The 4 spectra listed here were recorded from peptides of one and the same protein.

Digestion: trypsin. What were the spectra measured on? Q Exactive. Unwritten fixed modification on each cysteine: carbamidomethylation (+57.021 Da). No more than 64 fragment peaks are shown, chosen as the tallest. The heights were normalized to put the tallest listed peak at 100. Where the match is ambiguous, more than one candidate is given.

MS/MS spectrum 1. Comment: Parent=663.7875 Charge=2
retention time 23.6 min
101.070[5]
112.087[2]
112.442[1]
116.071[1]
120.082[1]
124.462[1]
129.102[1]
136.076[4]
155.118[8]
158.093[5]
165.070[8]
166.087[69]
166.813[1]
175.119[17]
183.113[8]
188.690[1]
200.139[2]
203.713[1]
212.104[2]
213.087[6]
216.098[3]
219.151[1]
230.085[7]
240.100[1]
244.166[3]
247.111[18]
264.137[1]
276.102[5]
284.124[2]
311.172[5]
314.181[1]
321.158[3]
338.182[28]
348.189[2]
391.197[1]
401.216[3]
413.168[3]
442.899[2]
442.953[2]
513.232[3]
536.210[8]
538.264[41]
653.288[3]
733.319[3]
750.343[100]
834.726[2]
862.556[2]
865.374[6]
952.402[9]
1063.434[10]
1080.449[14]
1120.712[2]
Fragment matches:
175.12  y1
338.18  y2
538.26  y4
653.29  y5
750.34  y6
865.37  y7
952.40  y8
247.11  b2
158.09  y1-NH3
321.16  y2-NH3
733.32  y6-NH3
1063.43  y9-NH3
183.11  b2-CH4SO
311.17  b3-CH4SO
513.23  b5-CH4SO
213.09  internal DP
216.10  internal QS
276.10  internal M(+15.99)Q
284.12  internal PDA
413.17  internal PDAE
101.07  immonium Q
112.09  immonium R-NH3
136.08  immonium Y
Match: VM(+15.99)QSDPDAEYR (very high, 99%)

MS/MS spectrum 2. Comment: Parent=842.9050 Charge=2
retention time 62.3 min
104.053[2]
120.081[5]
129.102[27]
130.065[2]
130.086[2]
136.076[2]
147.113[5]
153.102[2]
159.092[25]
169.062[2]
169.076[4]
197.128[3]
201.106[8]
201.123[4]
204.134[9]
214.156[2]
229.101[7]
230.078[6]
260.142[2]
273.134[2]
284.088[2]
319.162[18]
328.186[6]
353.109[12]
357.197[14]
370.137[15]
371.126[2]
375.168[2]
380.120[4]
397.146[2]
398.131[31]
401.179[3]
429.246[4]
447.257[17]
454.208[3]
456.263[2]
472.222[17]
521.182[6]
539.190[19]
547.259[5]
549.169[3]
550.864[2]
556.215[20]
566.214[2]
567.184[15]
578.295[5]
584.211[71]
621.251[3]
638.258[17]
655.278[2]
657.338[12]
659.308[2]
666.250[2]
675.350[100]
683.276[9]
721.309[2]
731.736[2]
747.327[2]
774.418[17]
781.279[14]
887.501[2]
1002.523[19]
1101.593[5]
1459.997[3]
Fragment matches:
147.11  y1
204.13  y2
319.16  y3
447.26  y4
578.30  y5
675.35  y6
774.42  y7
887.50  y8
1002.52  y9
1101.59  y10
169.06  b2
284.09  b3
398.13  b4
584.21  b5
683.28  b6
129.10  y1-H2O
130.09  y1-NH3
429.25  y4-H2O
657.34  y6-H2O
380.12  b4-H2O
567.18  b5-NH3
666.25  b6-NH3
781.28  b7-NH3
370.14  a4
556.22  a5
197.13  internal VP
201.11  internal PM-CO
229.10  internal PM
230.08  internal DN
260.14  internal MK
328.19  internal VDI
357.20  internal PMK
375.17  internal MKD
401.18  internal WVD
456.26  internal VPMK
472.22  internal PMKD
104.05  immonium M
159.09  immonium W
Match: (-17.03)-QGDNWVDIVPMKDGK (very high, 99%)

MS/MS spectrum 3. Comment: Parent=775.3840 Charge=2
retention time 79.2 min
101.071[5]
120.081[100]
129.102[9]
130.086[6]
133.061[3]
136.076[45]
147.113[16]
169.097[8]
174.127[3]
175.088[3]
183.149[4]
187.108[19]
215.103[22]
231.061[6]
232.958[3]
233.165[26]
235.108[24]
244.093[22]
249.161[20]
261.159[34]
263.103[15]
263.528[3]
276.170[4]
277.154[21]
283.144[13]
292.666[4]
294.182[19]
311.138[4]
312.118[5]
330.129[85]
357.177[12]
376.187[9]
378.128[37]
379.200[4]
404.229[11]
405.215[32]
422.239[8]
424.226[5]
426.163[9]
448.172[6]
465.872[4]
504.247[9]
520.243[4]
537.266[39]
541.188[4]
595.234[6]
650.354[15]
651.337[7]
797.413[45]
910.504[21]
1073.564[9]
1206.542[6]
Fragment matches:
147.11  y1
294.18  y2
422.24  y3
537.27  y4
650.35  y5
797.41  y6
910.50  y7
1073.56  y8
215.10  b2
330.13  b3
129.10  y1-H2O
130.09  y1-NH3
276.17  y2-H2O
277.15  y2-NH3
404.23  y3-H2O
405.22  y3-NH3
520.24  y4-NH3
312.12  b3-H2O
187.11  a2
231.06  internal DD
233.17  internal IF-CO
235.11  internal DF-CO
244.09  internal DQ
261.16  internal IF
263.10  internal DF
283.14  internal FY-CO
311.14  internal FY
357.18  internal IDQ
376.19  internal FID
378.13  internal DDF
424.23  internal FYI
426.16  internal DFY
504.25  internal FIDQ
101.07  immonium Q
120.08  immonium F
136.08  immonium Y
Match: VDDFYIFIDQFK (very high, 99%)

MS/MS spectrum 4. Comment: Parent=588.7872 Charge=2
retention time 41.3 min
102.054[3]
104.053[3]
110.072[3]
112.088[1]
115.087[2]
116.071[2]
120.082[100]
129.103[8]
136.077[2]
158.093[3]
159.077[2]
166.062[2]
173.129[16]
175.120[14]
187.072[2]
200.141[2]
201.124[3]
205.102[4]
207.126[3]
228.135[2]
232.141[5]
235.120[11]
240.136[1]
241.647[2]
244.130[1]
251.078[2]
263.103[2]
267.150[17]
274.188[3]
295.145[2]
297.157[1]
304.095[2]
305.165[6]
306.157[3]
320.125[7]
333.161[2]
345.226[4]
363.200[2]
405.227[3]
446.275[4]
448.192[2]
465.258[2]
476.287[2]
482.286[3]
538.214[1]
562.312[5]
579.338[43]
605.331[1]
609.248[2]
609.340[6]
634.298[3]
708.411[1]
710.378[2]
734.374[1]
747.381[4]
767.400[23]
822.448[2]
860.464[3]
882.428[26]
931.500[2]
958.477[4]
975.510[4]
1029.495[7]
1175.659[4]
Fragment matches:
175.12  y1
274.19  y2
345.23  y3
482.29  y4
579.34  y5
710.38  y6
767.40  y7
882.43  y8
1029.50  y9
295.15  b2
158.09  y1-NH3
465.26  y4-NH3
562.31  y5-NH3
267.15  a2
207.13  internal PH-CO
235.12  internal PH
263.10  internal FD
304.10  internal DGM
306.16  internal PHA
320.13  internal FDG
405.23  internal PHAV
104.05  immonium M
110.07  immonium H
112.09  immonium R-NH3
120.08  immonium F
Match: FFDGMPHAVR (very high, 99%)
Another precursor seems to contribute: DKALLWTDGR (2+, m/z 587.82): y2 232.14, b2 244.13, y5 634.30, y6 747.38, y7 860.46, y8 931.50

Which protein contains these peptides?
Flagellar filament outer layer protein FlaA (FUT82_03550, A0A0B7GV46, Treponema phagedenis).

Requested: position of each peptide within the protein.
FFDGMPHAVR (62-71), VMQSDPDAEYR (72-82), QGDNWVDIVPMKDGK (93-107), VDDFYIFIDQFK (196-207).

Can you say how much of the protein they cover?
48 of 240 residues; coverage 20%.